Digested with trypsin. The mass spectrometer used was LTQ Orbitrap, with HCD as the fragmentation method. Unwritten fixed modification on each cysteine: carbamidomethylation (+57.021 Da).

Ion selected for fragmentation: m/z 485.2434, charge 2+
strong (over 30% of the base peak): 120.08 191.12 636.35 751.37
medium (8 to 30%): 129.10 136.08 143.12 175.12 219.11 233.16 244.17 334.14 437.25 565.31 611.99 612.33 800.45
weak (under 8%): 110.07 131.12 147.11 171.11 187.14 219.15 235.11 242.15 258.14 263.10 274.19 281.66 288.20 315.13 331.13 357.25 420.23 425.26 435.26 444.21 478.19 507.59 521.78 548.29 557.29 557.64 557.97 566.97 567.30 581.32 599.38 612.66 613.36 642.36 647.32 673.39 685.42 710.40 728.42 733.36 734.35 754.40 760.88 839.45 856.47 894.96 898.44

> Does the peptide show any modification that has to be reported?
None to report.

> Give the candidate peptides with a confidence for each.
AFDAQYVR
Probability: 99%
Next best: none

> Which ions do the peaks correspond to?
- 120.08: imm F
- 136.08: imm Y
- 175.12: y1
- 191.12: a2
- 219.11: b2
- 263.10: internal FD
- 274.19: y2
- 315.13: internal DAQ
- 334.14: b3
- 420.23: y3-NH3
- 437.25: y3
- 478.19: internal DAQY
- 548.29: y4-NH3
- 565.31: y4
- 636.35: y5
- 733.36: y6-H2O
- 734.35: y6-NH3
- 751.37: y6
- 898.44: y7

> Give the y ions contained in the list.
y1, y2, y3, y4, y5, y6 and y7.

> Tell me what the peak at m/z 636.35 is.
m/z 636.35 is y5: the last 5 residues (AQYVR), charge 1+.

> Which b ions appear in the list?
b2 and b3.